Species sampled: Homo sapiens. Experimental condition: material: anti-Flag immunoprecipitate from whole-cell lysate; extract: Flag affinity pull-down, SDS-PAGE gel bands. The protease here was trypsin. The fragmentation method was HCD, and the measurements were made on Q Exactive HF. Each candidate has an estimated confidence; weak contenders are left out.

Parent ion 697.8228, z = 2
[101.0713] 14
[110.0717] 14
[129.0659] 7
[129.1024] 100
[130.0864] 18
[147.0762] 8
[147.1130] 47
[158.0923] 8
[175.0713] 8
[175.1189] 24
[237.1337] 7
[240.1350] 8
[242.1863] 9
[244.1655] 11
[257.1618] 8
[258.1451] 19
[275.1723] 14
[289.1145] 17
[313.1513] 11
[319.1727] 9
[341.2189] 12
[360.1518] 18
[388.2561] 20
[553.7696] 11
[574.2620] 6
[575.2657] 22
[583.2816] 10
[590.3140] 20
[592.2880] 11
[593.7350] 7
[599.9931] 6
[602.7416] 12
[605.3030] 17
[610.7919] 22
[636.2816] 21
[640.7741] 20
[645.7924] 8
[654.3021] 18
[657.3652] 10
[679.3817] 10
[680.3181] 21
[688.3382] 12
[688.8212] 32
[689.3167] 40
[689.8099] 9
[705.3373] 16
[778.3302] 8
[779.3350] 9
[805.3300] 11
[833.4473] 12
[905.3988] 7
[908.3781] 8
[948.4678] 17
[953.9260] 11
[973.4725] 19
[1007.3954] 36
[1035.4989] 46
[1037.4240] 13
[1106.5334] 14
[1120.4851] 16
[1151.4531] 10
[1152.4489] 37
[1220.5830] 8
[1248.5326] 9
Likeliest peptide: SSNASDKDSDLQK
P(correct): 0.99
Close rivals: nothing close
Chemical formula: C54H91N17O26
Monoisotopic mass: 1393.6321 Da
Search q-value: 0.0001
From protein: A-kinase anchor protein 11 (AKAP11, Q9UKA4)
Location: 284-296
Precursor neutral mass: 1393.631 Da
Labelled peaks:
| m/z | ion |
|---|---|
| 147.1130 | y1 |
| 275.1723 | y2 |
| 388.2561 | y3 |
| 590.3140 | y5 |
| 705.3373 | y6 |
| 833.4473 | y7 |
| 948.4678 | y8 |
| 1035.4989 | y9 |
| 1106.5334 | y10 |
| 553.7696 | y10++ |
| 1220.5830 | y11 |
| 610.7919 | y11++ |
| 654.3021 | y12++ |
| 175.0713 | b2 |
| 289.1145 | b3 |
| 360.1518 | b4 |
| 805.3300 | b8 |
| 1007.3954 | b10 |
| 1120.4851 | b11 |
| 1248.5326 | b12 |
| 129.1024 | y1-H2O |
| 130.0864 | y1-NH3 |
| 257.1618 | y2-H2O |
| 258.1451 | y2-NH3 |
| 645.7924 | y12-NH3++ |
| 147.0762 | a2 |
| 688.8212 | p-H2O++ |
| 689.3167 | p-NH3++ |
| 101.0713 | immonium Q |